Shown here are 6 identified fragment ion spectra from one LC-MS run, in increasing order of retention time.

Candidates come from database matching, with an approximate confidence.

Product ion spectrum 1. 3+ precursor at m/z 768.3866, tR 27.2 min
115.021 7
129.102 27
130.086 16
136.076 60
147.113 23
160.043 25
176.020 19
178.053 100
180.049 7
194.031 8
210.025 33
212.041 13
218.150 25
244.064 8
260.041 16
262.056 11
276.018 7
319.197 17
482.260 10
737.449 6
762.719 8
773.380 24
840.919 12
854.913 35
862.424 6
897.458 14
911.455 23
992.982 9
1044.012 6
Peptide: RC[+57.0215]NTRTNQIVTSNYIYTAK
Confidence in the match: strong
Calculated monoisotopic mass: 2302.1488 Da
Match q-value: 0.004
Neutral mass: 2302.138 Da
Annotated peaks:
y(1) +K 147.113
y(2) +A 218.150
y(3) +T 319.197
y(4) +Y 482.260
b(13)^2 773.380
b(14)^2 +Y 854.913
b(15)^2 +I 911.455
b(16)^2 +Y 992.982
y(1)-H2O 129.102
y(1)-NH3 130.086
p-NH3^3 762.719
imm Y 136.076

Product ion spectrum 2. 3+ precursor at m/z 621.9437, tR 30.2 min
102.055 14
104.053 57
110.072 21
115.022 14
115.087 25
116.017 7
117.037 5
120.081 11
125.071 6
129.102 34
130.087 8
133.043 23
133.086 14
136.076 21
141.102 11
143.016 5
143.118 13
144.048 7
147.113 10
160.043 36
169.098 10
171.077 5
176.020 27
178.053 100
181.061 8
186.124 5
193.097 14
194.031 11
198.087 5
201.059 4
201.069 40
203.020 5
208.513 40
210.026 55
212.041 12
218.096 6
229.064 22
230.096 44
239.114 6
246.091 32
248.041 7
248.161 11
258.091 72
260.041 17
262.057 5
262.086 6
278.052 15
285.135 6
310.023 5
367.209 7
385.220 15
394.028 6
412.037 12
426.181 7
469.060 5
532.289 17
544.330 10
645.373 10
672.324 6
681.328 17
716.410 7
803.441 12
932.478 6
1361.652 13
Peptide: MNPC[+57.0215]PATC[+57.0215]ESAIFHTK
Confidence in the match: very strong
Calculated monoisotopic mass: 1862.8114 Da
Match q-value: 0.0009
Protein's organism: Macrostomum lignano
Neutral mass: 1862.809 Da
Annotated peaks:
y(1) +K 147.113
y(2) +T 248.161
y(3) +H 385.220
y(4) +F 532.289
y(5) +I 645.373
y(6) +A 716.410
y(7) +S 803.441
y(8) +E 932.478
y(12) 1361.652
y(12)^2 681.328
b(2) +MN 246.091
y(1)-H2O 129.102
y(1)-NH3 130.087
y(3)-H2O 367.209
y(12)-H2O^2 672.324
b(2)-NH3 229.064
a(2) 218.096
int PC[+57.0215]PA 426.181
imm E 102.055
imm M 104.053
imm H 110.072
imm F 120.081
imm C(cam) 133.043

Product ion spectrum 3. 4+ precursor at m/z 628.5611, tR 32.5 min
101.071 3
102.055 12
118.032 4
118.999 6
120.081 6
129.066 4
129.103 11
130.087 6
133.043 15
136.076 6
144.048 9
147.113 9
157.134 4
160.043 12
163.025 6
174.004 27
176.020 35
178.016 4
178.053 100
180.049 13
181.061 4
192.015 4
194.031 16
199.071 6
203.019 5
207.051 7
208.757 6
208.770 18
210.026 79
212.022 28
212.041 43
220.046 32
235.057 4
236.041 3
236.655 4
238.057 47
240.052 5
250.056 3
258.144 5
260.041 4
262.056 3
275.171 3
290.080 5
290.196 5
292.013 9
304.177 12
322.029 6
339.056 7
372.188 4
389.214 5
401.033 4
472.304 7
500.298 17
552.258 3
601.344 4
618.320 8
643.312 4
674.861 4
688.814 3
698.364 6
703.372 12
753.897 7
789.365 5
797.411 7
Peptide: RFPVEC[+57.0215]ESTGLVFRGNC[+57.0215]INQK
Confidence in the match: strong
Calculated monoisotopic mass: 2510.2158 Da
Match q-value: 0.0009
Neutral mass: 2510.215 Da
Annotated peaks:
y(1) +K 147.113
y(2) +Q 275.171
y(3) +N 389.214
y(10)^2 618.320
y(11)^2 +L 674.861
y(12)^2 +G 703.372
y(13)^2 +T 753.897
y(14)^2 +S 797.411
b(2) +RF 304.177
b(4) +PV 500.298
b(6) +EC[+57.0215] 789.365
y(1)-H2O 129.103
y(1)-NH3 130.087
y(2)-NH3 258.144
y(3)-NH3 372.188
a(4) 472.304
imm Q 101.071
imm E 102.055
imm F 120.081
imm C(cam) 133.043

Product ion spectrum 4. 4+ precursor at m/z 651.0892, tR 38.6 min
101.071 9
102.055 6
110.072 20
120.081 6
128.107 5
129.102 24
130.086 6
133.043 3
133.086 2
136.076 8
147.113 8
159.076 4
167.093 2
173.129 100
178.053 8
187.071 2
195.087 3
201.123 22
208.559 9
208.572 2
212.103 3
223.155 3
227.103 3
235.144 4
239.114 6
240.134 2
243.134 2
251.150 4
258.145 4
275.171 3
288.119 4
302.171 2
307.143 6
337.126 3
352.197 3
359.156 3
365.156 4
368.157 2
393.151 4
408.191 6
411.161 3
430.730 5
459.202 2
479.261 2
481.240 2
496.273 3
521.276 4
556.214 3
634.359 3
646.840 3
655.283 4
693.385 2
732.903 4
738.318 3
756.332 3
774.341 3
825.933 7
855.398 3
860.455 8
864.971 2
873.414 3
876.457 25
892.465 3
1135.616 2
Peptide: ESGHYVTVIETHIFKPELLTC[+57.0215]K
Confidence in the match: very strong
Calculated monoisotopic mass: 2600.3309 Da
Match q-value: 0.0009
Neutral mass: 2600.328 Da
Annotated peaks:
y(1) +K 147.113
y(2) +C[+57.0215] 307.143
y(3) +T 408.191
y(4) +L 521.276
y(5) +L 634.359
y(7) +PE 860.455
y(7)^2 430.730
y(9) +FK 1135.616
y(11)^2 +HI 693.385
y(12)^3 +T 496.273
y(14)^2 +IE 864.971
b(4) 411.161
b(7) +YVT 774.341
b(8) +V 873.414
y(1)-H2O 129.102
y(1)-NH3 130.086
b(4)-H2O 393.151
b(5)-H2O 556.214
b(6)-H2O 655.283
b(7)-H2O 756.332
b(8)-H2O 855.398
a(1) 102.055
int THI 352.197
int ETH 368.157
int IETH 481.240
imm H 110.072
imm F 120.081
imm C(cam) 133.043
imm Y 136.076

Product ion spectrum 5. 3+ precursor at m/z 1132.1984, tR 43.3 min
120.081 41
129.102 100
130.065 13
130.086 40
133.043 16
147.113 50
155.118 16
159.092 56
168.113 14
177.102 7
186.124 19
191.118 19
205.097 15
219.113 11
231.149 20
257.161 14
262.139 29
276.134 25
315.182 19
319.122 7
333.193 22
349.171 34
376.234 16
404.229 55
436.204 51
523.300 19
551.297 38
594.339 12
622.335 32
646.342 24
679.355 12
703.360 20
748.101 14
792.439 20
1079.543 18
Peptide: KGFAFAGLQNSIEC[+57.0215]WC[+57.0215]GNQFGRYGPLSSDK
Confidence in the match: strong
Calculated monoisotopic mass: 3393.5659 Da
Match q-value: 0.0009
Neutral mass: 3393.573 Da
Annotated peaks:
y(1) +K 147.113
y(2) +D 262.139
y(3) +S 349.171
y(4) +S 436.204
y(6) +PL 646.342
y(7) +G 703.360
y(10) +GRY 1079.543
b(2) +KG 186.124
b(3) +F 333.193
b(4) +A 404.229
b(5) +F 551.297
b(6) +A 622.335
b(7) +G 679.355
b(8) +L 792.439
y(1)-H2O 129.102
y(1)-NH3 130.086
b(2)-H2O 168.113
b(3)-H2O 315.182
a(4) 376.234
a(5) 523.300
a(6) 594.339
int GF-CO 177.102
int FA-CO 191.118
int GF 205.097
int FA 219.113
int QF 276.134
imm F 120.081
imm C(cam) 133.043
imm W 159.092

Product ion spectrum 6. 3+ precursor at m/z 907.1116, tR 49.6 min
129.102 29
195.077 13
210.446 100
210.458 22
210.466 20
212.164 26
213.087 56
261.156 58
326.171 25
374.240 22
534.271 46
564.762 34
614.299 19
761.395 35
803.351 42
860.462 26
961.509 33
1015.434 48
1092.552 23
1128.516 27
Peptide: DSTDRDLPDLVETGLMTVNLC[+57.0215]INK
Confidence in the match: strong
Calculated monoisotopic mass: 2718.3204 Da
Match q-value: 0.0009
Protein's organism: Macrostomum lignano
Neutral mass: 2718.313 Da
Annotated peaks:
y(2) +NK 261.156
y(3) +I 374.240
y(4) +C[+57.0215] 534.271
y(6) +NL 761.395
y(7) +V 860.462
y(8) +T 961.509
y(9) +M 1092.552
b(7) 803.351
b(9) +PD 1015.434
b(10) +L 1128.516
b(10)^2 564.762
b(11)^2 +V 614.299
y(1)-H2O 129.102
int PD 213.087
int DLP 326.171

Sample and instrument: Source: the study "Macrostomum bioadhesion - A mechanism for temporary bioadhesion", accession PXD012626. Material from Macrostomum lignano was analysed. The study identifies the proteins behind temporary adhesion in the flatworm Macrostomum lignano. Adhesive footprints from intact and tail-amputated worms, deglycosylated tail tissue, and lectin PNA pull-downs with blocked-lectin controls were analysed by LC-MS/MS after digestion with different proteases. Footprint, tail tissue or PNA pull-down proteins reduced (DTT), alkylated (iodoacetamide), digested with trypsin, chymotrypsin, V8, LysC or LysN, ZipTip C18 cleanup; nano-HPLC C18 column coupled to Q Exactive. The peptides come from proteins digested with trypsin. Peptides were fragmented with HCD and the spectra were recorded on Q Exactive.